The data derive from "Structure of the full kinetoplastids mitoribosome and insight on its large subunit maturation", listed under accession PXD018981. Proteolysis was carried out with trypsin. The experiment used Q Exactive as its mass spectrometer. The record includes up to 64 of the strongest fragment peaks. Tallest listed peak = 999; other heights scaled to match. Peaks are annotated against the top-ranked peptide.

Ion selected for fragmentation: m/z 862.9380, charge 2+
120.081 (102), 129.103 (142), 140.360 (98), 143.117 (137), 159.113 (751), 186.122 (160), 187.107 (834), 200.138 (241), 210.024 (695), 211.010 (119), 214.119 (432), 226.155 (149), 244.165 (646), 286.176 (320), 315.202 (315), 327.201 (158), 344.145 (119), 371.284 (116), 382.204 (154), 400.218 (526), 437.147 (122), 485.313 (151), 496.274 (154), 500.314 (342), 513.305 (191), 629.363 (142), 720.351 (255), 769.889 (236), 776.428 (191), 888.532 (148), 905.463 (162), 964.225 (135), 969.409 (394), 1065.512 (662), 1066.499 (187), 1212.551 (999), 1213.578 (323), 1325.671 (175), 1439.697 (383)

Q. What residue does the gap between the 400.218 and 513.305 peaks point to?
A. Gap: 113.087 | Match: leucine or isoleucine (L/I) | Residue mass: 113.084

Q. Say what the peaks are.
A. 244.165 -> y2 +PK; 315.202 -> y3 +A; 500.314 -> y5 +GK; 629.363 -> y6 +E; 776.428 -> y7 +F; 905.463 -> y8 +E; 1065.512 -> y9 +C[Carbamidomethyl]; 1212.551 -> y10 +F; 1325.671 -> y11 +I; 1439.697 -> y12 +N; 720.351 -> y12(2+); 769.889 -> y13(2+) +V; 187.107 -> b2 +SV; 286.176 -> b3 +V; 400.218 -> b4 +N; 513.305 -> b5 +I; 129.103 -> y1-H2O; 226.155 -> y2-H2O; 382.204 -> b4-H2O; 496.274 -> b5-NH3; 159.113 -> a2; 186.122 -> int GK; 200.138 -> int KA; 214.119 -> int VN; 327.201 -> int VNI; 437.147 -> int FC[Carbamidomethyl]E; 120.081 -> imm(F)

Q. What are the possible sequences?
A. SVVNIFC[Carbamidomethyl]EFEGKAPK (99%)